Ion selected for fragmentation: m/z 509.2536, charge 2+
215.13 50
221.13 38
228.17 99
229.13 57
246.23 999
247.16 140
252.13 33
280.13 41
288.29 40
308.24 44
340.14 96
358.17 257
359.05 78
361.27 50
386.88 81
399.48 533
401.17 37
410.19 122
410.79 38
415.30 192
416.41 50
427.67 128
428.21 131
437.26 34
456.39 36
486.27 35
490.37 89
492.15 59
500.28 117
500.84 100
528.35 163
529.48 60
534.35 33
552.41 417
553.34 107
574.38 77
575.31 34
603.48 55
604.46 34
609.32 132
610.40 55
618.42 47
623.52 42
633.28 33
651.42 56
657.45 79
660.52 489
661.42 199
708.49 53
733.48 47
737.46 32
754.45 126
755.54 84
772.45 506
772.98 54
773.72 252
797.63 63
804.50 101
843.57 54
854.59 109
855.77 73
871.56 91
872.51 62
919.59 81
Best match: YGHGIEDVK (firm, 99%)
Theoretical neutral mass: 1016.4927 Da | Precursor error: -0.1 ppm | Share of listed intensity explained: 59% | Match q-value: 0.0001 | Order not shown by the fragments: none
Peak labels: 246.23 [y2+]; 361.27 [y3+]; 490.37 [y4+]; 603.48 [y5+]; 660.52 [y6+]; 797.63 [y7+]; 399.48 [y7++]; 854.59 [y8+]; 221.13 [b2+]; 358.17 [b3+]; 415.30 [b4+]; 528.35 [b5+]; 657.45 [b6+]; 772.45 [b7+]; 386.88 [b7++]; 871.56 [b8+]; 754.45 [b7-H2O+]; 500.28 [precursor-H2O++]; 359.05 [b3+ iso1]; 416.41 [b4+ iso1]; 529.48 [b5+ iso1]; 661.42 [y6+ iso1]; 855.77 [y8+ iso1]; 872.51 [b8+ iso1]

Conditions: Derived from Arabidopsis thaliana. Sample details: genotype: DCS4 overexpression (Flag tag); treatment: immunoprecipitation bait DCS4 (Flag tag). Digest: trypsin. Which instrument and fragmentation? Orbitrap Fusion and HCD. Fragments were measured at unit resolution, so match them within 0.5 m/z.